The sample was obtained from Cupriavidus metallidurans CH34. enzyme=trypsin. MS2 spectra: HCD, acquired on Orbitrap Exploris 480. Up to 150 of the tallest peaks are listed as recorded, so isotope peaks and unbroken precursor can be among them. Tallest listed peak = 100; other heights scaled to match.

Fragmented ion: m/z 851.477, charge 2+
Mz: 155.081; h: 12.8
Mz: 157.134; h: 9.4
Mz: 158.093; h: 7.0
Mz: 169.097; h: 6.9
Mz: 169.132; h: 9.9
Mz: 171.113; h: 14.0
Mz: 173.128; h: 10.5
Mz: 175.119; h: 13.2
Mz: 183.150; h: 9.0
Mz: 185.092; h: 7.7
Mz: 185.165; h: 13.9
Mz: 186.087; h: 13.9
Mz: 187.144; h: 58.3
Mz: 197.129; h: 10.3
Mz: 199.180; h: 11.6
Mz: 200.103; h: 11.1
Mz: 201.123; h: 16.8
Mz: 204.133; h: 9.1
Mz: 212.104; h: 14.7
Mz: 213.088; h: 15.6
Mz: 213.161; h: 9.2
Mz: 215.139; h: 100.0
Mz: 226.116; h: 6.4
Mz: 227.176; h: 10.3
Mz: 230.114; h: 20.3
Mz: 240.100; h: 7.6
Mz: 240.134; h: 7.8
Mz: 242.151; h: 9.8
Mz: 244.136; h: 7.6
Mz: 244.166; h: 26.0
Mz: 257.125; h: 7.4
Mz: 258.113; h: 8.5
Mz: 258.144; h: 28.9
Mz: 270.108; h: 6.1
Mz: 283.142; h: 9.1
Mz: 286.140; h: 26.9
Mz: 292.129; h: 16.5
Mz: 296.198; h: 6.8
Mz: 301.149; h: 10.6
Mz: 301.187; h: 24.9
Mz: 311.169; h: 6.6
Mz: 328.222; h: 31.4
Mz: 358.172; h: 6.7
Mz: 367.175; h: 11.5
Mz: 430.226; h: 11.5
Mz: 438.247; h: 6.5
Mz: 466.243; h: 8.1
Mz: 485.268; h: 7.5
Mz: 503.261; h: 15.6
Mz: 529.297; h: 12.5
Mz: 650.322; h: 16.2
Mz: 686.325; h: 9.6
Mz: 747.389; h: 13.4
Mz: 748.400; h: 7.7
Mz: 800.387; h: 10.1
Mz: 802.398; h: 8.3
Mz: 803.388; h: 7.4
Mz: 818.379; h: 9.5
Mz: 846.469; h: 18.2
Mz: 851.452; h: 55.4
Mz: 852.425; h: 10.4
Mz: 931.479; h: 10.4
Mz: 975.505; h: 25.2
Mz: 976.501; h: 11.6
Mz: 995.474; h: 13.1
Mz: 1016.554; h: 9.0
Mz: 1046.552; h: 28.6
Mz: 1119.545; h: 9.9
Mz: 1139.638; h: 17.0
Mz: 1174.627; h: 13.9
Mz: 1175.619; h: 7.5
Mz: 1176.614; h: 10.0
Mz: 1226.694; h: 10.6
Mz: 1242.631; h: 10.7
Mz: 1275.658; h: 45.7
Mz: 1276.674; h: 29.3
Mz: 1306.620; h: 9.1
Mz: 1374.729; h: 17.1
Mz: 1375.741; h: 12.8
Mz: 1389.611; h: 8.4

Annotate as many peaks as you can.
155.08 is int. GP | 171.11 is int. AV | 173.13 is int. VT-CO | 185.17 is int. IV-CO | 187.14 is a2 | 197.13 is b2-H2O | 199.18 is int. LI-CO | 200.10 is int. QA | 201.12 is int. VT | 212.10 is int. TQ-H2O | 213.16 is int. IV | 215.14 is b2 | 227.18 is int. LI | 230.11 is int. TQ | 244.17 is y2 | 283.14 is int. TQA-H2O | 286.14 is int. VEG | 301.15 is int. TQA | 301.19 is y3 | 328.22 is b3 | 430.23 is y4 | 529.30 is y5 | 846.47 is y8 | 975.51 is y9 | 976.50 is y9 13C | 1046.55 is y10 | 1174.63 is y11 | 1275.66 is y12 | 1374.73 is y13 | 1375.74 is y13 13C

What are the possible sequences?
TLIVTQAEVFAVEGPK (99%)

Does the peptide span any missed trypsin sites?
No site was missed.

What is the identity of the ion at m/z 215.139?
That peak, m/z 215.139, is b2: the first 2 residues (TL), charge 1+.